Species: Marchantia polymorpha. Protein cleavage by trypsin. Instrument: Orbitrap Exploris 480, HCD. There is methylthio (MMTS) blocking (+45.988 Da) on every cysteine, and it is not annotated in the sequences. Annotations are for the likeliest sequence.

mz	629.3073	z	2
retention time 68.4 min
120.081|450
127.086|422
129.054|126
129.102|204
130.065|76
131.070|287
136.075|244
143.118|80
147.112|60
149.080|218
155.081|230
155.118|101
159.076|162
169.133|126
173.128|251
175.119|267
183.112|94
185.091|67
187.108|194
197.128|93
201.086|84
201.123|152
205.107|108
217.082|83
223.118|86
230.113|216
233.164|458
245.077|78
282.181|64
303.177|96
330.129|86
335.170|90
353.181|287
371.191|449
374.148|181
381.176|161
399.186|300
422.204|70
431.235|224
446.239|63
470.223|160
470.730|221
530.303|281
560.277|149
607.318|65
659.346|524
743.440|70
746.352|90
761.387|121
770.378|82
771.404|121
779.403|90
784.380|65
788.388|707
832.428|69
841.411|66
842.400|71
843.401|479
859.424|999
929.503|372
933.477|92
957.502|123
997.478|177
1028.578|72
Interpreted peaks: 859.424: y7 | 788.388: y6 | 659.346: y5 | 371.191: a4 | 399.186: b4 | 530.303: y4 | 175.119: y1 | 431.235: y3 | 381.176: b4-H2O | 470.223: b5 | 303.177: y2 | 330.129: internal AEE | 770.378: y6-H2O | 842.400: y7-NH3 | 841.411: y7-H2O
Suggested sequence: (pyro)-QSSIAEEVQQR (confidence 99%)
Molecular formula: C51H84N16O21
Calculated monoisotopic mass: 1256.5997 Da
Mass error: +0.3 ppm
Bonds covered: 7 of 10
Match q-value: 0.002
Protein's organism: Marchantia polymorpha
Observed mass: 1256.600 Da
Stretches of unproven order: Q1-I4